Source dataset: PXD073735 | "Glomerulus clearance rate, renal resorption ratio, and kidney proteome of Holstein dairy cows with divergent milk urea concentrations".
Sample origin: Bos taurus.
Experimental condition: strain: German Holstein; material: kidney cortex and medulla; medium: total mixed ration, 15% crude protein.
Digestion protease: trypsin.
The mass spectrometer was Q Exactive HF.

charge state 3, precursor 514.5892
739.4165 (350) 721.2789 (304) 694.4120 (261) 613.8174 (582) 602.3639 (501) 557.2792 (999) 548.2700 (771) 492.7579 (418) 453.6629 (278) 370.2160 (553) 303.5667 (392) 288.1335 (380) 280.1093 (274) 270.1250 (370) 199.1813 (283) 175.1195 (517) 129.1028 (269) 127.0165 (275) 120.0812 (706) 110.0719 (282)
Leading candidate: EWIEC(pam)AHGIGSIR (confident)
Chemical formula: C67H104N20O20S; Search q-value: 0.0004; Source protein: NADH dehydrogenase [ubiquinone] iron-sulfur protein 5 (NDUFS5, Q02379); Protein positions: 39-51; Protein's organism: Bos taurus
Annotated peaks:
mz,ion
175.1195,y1
602.3639,y6
739.4165,y7
370.2160,y7(2+)
492.7579,y9(2+)
557.2792,y10(2+)
613.8174,y11(2+)
548.2700,y10-H2O(2+)
288.1335,a2
110.0719,imm(H)